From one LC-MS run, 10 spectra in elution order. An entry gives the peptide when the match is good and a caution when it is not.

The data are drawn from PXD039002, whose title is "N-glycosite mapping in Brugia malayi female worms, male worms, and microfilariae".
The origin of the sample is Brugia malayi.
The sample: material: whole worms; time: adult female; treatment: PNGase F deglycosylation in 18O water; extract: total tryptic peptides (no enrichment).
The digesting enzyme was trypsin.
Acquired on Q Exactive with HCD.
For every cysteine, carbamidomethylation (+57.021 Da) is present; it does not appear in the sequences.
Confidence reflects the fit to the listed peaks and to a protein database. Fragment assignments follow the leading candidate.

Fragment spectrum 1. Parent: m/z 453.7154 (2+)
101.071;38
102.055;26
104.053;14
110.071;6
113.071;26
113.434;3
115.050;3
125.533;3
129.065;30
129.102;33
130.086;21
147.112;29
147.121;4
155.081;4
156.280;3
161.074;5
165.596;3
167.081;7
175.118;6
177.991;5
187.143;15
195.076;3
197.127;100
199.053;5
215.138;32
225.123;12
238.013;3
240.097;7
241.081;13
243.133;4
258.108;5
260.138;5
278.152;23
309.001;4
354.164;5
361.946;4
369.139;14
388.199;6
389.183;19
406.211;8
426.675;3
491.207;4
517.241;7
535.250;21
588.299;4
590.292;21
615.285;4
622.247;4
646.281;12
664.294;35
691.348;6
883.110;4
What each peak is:
| m/z | ion |
|---|---|
| 147.11 | y1+ +K |
| 278.15 | y2+ +M |
| 406.21 | y3+ +Q |
| 535.25 | y4+ +E |
| 664.29 | y5+ +E |
| 243.13 | b2+ +EI |
| 129.10 | y1-H2O+ |
| 130.09 | y1-NH3+ |
| 388.20 | y3-H2O+ |
| 389.18 | y3-NH3+ |
| 517.24 | y4-H2O+ |
| 646.28 | y5-H2O+ |
| 225.12 | b2-H2O+ |
| 354.16 | b3-H2O+ |
| 102.06 | a1+ |
| 215.14 | a2+ |
| 101.07 | Q immonium |
| 104.05 | M immonium |
Suggested sequence: EIEEQMK (confidence 90%)
Modifications: none | Monoisotopic mass: 905.4164 Da | Protein match: Histidine acid phosphatase family protein (Bm8502, A0A4E9FXX7)

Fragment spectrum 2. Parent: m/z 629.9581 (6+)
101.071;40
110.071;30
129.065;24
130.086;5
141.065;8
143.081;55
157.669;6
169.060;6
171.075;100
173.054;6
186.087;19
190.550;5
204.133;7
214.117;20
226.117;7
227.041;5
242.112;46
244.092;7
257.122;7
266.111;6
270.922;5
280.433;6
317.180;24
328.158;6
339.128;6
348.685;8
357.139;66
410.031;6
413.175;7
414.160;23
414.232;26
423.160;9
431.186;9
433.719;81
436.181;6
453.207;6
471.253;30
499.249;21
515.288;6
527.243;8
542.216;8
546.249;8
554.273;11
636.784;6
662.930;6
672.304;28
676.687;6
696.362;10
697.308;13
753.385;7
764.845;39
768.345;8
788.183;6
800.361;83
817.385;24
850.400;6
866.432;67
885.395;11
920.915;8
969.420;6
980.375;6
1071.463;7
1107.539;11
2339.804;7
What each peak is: no ion series assigned
Suggested sequence: unassigned

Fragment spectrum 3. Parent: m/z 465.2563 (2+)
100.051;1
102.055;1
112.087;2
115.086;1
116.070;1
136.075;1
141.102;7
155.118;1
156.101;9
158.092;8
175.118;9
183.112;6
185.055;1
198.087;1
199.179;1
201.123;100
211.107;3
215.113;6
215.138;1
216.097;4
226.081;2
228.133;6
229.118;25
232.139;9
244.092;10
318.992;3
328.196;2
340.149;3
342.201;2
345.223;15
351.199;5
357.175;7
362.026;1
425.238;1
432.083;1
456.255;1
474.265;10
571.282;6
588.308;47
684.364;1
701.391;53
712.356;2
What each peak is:
| m/z | ion |
|---|---|
| 175.12 | y1+ +R |
| 232.14 | y2+ +G |
| 345.22 | y3+ +I |
| 474.27 | y4+ +E |
| 588.31 | y5+ +N |
| 701.39 | y6+ +I |
| 351.20 | y6++ |
| 229.12 | b2+ +DI |
| 342.20 | b3+ +I |
| 158.09 | y1-NH3+ |
| 215.11 | y2-NH3+ |
| 328.20 | y3-NH3+ |
| 456.26 | y4-H2O+ |
| 571.28 | y5-NH3+ |
| 684.36 | y6-NH3+ |
| 211.11 | b2-H2O+ |
| 201.12 | a2+ |
| 216.10 | internal NE-CO |
| 226.08 | internal NE-H2O |
| 228.13 | internal IN |
| 244.09 | internal NE |
| 357.18 | internal INE |
| 102.06 | E immonium |
| 112.09 | R-NH3 immonium |
Suggested sequence: DIINEIGR (confidence 95%)
Modifications: none | Monoisotopic mass: 928.4978 Da | Protein match: T-complex protein 1 subunit gamma (bma-cct-3, A0A0K0IYP4)

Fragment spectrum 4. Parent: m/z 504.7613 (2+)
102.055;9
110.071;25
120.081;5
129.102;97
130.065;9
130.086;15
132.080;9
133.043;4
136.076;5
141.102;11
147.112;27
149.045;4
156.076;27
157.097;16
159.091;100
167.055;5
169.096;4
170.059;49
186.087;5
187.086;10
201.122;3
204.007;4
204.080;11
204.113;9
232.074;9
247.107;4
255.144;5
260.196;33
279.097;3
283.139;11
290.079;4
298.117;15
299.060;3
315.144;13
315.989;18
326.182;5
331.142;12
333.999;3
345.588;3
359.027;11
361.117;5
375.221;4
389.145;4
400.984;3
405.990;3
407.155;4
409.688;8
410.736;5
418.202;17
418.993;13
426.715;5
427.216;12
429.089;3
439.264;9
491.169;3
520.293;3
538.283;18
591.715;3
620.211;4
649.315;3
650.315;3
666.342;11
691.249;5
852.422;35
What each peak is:
| m/z | ion |
|---|---|
| 147.11 | y1+ +K |
| 260.20 | y2+ +I |
| 375.22 | y3+ +D |
| 538.28 | y4+ +Y |
| 666.34 | y5+ +Q |
| 852.42 | y6+ +W |
| 426.72 | y6++ |
| 157.10 | b2+ +GV |
| 130.09 | y1-NH3+ |
| 649.32 | y5-NH3+ |
| 418.20 | y6-NH3++ |
| 129.10 | a2+ |
| 279.10 | internal YD |
| 315.14 | internal WQ |
| 407.16 | internal QYD |
| 136.08 | Y immonium |
| 159.09 | W immonium |
Suggested sequence: GVWQYDIK (confidence 95%)
Modifications: none | Monoisotopic mass: 1007.5076 Da

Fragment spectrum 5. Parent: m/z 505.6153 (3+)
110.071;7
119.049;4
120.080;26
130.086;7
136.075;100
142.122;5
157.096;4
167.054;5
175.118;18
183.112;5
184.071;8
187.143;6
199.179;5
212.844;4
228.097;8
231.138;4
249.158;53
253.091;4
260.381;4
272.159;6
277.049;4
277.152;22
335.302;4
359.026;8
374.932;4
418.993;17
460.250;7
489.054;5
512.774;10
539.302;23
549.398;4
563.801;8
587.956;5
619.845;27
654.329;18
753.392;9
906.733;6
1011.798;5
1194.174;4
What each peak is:
| m/z | ion |
|---|---|
| 175.12 | y1+ +R |
| 539.30 | y4+ +HLN |
| 654.33 | y5+ +D |
| 753.39 | y6+ +V |
| 512.77 | y9++ +TGI |
| 619.85 | y11++ +LT |
| 277.15 | b2+ +YL |
| 249.16 | a2+ |
| 253.09 | internal DH |
| 272.16 | internal TGI |
| 110.07 | H immonium |
| 136.08 | Y immonium |
Suggested sequence: YLLTTGIVDHLNR (confidence 95%)
Modifications: none | Monoisotopic mass: 1513.8253 Da | Protein match: 26S proteasome non-ATPase regulatory subunit 5 (Bm7936, A0A0J9Y9L5)

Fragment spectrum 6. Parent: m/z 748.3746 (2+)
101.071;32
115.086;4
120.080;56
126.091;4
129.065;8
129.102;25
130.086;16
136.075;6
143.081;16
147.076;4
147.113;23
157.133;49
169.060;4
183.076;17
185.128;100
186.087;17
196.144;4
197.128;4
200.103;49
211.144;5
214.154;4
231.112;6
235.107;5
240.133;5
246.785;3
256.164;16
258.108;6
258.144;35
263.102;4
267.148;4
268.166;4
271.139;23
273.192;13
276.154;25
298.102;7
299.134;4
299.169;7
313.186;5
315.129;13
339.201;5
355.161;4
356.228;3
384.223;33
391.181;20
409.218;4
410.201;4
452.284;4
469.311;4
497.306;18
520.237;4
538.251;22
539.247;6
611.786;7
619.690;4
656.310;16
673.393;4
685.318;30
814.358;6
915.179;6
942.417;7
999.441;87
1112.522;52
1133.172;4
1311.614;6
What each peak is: no ion series assigned
Suggested sequence: not identified

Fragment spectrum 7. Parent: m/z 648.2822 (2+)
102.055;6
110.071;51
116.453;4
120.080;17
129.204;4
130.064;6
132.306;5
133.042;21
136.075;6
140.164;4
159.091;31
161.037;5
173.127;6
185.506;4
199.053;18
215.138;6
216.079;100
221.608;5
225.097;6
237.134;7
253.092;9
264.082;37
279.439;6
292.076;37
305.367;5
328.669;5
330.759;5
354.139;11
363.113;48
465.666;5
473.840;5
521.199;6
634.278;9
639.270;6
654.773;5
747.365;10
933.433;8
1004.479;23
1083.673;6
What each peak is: no ion series assigned
Suggested sequence: unassigned

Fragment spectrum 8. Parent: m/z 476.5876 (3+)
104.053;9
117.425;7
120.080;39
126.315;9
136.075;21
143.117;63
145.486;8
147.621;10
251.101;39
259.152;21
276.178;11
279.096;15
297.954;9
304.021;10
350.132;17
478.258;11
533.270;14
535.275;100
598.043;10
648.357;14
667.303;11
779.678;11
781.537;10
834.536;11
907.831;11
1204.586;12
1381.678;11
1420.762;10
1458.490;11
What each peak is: no ion series assigned
Suggested sequence: unknown

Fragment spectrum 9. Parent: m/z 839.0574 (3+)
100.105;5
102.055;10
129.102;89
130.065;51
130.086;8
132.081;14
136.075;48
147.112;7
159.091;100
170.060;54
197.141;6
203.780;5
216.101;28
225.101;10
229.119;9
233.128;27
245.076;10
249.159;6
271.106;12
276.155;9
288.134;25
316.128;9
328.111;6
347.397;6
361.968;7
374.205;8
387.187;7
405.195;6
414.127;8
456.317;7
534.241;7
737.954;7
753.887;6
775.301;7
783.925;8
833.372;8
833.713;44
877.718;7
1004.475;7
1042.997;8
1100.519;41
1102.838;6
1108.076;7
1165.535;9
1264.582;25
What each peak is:
| m/z | ion |
|---|---|
| 147.11 | y1+ +K |
| 276.16 | y2+ +E |
| 405.20 | y3+ +E |
| 534.24 | y4+ +E |
| 1004.48 | y8+ |
| 1264.58 | y10+ +PY |
| 1043.00 | y16++ |
| 1100.52 | y17++ +D |
| 316.13 | b2+ +WE |
| 129.10 | y1-H2O+ |
| 130.09 | y1-NH3+ |
| 387.19 | y3-H2O+ |
| 288.13 | a2+ |
| 833.37 | precursor-NH3+++ |
| 374.21 | internal PYL |
| 102.06 | E immonium |
| 136.08 | Y immonium |
| 159.09 | W immonium |
Suggested sequence: WEDETWYLKPYLDEIEEEK (confidence 90%)
Modifications: none | Monoisotopic mass: 2514.1479 Da

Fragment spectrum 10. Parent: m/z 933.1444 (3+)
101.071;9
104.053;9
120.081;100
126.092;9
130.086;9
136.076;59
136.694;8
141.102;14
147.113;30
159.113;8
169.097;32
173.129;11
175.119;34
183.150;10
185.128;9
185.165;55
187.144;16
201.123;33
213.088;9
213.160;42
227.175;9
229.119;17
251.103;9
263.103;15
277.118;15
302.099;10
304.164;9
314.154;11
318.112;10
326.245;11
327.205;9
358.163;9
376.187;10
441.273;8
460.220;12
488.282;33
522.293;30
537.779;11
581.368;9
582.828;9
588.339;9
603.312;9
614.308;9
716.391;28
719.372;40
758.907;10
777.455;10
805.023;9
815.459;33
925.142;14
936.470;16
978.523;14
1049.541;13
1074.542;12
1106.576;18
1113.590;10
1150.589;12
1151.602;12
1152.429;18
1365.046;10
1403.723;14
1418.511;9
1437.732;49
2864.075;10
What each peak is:
| m/z | ion |
|---|---|
| 175.12 | y1+ +R |
| 488.28 | y4+ +EAI |
| 603.31 | y5+ +D |
| 716.39 | y6+ +L |
| 815.46 | y7+ +V |
| 978.52 | y8+ +Y |
| 1106.58 | y9+ +Q |
| 1437.73 | y12+ +PAY |
| 719.37 | y12++ |
| 314.15 | b3-H2O+ |
| 304.16 | a3+ |
| 318.11 | internal AMD |
| 460.22 | internal PAYQ |
| 101.07 | Q immonium |
| 104.05 | M immonium |
| 136.08 | Y immonium |
Suggested sequence: MSLADISVAMDLLPAYQYVLDEAIR (confidence 90%)
Modifications: none | Monoisotopic mass: 2796.4078 Da